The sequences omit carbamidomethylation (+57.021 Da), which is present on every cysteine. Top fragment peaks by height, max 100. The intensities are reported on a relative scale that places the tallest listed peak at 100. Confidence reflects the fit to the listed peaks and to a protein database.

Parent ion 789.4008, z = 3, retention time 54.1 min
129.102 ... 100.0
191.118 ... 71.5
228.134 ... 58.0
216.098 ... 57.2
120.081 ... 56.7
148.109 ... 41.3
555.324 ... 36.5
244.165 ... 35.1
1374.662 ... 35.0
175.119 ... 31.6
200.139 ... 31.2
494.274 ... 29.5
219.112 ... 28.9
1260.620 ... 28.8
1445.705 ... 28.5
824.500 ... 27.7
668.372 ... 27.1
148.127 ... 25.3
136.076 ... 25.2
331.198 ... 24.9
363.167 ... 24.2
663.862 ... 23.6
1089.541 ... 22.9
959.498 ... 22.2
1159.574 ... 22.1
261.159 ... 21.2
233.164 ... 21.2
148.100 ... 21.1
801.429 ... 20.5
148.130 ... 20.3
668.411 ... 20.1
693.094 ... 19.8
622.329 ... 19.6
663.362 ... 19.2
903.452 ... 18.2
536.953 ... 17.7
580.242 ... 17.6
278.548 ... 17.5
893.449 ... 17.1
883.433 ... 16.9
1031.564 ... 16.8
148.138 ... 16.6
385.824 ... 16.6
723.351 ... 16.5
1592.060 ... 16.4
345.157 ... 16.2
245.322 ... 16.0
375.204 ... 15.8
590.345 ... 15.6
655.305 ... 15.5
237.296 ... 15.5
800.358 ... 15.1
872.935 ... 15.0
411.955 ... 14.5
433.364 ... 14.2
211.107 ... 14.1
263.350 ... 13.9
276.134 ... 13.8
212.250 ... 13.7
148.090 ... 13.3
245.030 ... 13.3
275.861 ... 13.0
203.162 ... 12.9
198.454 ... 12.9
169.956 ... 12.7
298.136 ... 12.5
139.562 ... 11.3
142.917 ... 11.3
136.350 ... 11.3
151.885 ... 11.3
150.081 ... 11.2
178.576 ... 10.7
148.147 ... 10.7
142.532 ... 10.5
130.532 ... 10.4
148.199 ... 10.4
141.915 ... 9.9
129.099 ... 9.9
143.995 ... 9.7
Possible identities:
1. AFSQFLNLANTAEQYHSISPK, probability 0.99
Modified residues: none | Formula: C107H160N28O33 | Calculated monoisotopic mass: 2365.1703 Da | Precursor mass error: +4.4 ppm | Intensity explained: 36% | Bond coverage: 10 of 20 | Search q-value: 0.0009 | From protein: Phosphoenolpyruvate carboxylase (ppc, Q8X743) | Protein's organism: Escherichia coli | Precursor neutral mass: 2365.181 Da
Annotation: 120.08 = immonium F | 129.10 = y1-H2O | 136.08 = immonium Y | 191.12 = a2 | 219.11 = b2 | 244.17 = y2 | 331.20 = y3 | 345.16 = internal FSQ-H2O | 363.17 = internal FSQ | 375.20 = internal FLN | 668.37 = y6 | 723.35 = y13++ | 893.45 = y16++ | 959.50 = y8 | 1089.54 = b10-NH3 | 1159.57 = y10 | 1260.62 = y11 | 1374.66 = y12 | 1445.71 = y13

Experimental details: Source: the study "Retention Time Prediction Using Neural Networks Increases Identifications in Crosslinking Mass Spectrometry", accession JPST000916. Sampled organism(s): Escherichia coli. The sample: material: Fanconi anaemia monoubiquitin ligase complex; extract: SCX fractionation; fraction: SCX 25 to 28. The proteins were cleaved with trypsin. Acquisition instrument: Q Exactive.